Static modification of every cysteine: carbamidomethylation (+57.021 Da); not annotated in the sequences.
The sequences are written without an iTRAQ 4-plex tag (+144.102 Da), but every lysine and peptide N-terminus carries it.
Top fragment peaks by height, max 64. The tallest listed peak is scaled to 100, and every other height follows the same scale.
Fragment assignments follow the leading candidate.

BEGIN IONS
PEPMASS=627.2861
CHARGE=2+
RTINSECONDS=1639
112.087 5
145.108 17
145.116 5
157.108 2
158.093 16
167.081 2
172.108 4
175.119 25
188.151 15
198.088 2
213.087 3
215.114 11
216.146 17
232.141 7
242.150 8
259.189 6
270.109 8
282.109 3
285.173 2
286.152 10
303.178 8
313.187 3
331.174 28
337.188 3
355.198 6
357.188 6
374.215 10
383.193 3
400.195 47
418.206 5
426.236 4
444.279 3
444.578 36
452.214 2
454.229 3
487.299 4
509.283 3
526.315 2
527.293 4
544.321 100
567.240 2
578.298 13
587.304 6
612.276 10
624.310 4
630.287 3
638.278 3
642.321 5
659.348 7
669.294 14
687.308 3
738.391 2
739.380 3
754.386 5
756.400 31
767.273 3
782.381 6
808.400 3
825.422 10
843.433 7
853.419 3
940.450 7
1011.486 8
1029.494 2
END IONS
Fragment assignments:
m/z 112.087: immonium R-NH3
m/z 145.108: whole tag
m/z 157.108: y(1)-H2O+
m/z 158.093: y(1)-NH3+
m/z 175.119: y(1)+
m/z 188.151: a(1)+
m/z 213.087: PD internal
m/z 215.114: y(2)-NH3+
m/z 216.146: b(1)+
m/z 232.141: y(2)+
m/z 242.150: GLA internal
m/z 270.109: PDG internal
m/z 285.173: y(3)-H2O+
m/z 286.152: y(3)-NH3+
m/z 303.178: y(3)+
m/z 313.187: GLAA internal
m/z 331.174: b(2)+
m/z 357.188: y(4)-NH3+
m/z 374.215: y(4)+
m/z 383.193: PDGL internal
m/z 400.195: b(3)-H3PO4+
m/z 454.229: PDGLA internal
m/z 487.299: y(5)+
m/z 527.293: y(6)-NH3+
m/z 544.321: y(6)+
m/z 578.298: parent-H3PO4++
m/z 612.276: b(5)-H3PO4+
m/z 642.321: y(7)-NH3+
m/z 659.348: y(7)+
m/z 669.294: b(6)-H3PO4+
m/z 738.391: y(8)-H2O+
m/z 739.380: y(8)-NH3+
m/z 756.400: y(8)+
m/z 767.273: b(6)+
m/z 782.381: b(7)-H3PO4+
m/z 825.422: y(9)-H3PO4+
m/z 853.419: b(8)-H3PO4+
m/z 940.450: y(10)-H3PO4+
Rank 1: ADS(+79.97)PDGLAAGR
Assignment confidence: firm, 99%
Modified residues: phosphorylation on S3
Elemental formula: C45[13C]3H81N15[15N]O21P
Calculated mass: 1252.5571 Da
Share of listed intensity explained: 78%
Bonds covered: 10 of 10
Organism: Homo sapiens
Residues the ladder does not order: none

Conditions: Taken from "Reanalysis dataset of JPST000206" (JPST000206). Source organism: Homo sapiens. Conditions of this sample: strain: HCT116; material: cells; extract: IMAC phosphopeptide enrichment; itraq mix: metastatic clone (116, 117) and non-metastatic parent clone (114, 115). The peptides result from digestion with trypsin. MS/MS acquired on LTQ Orbitrap Velos.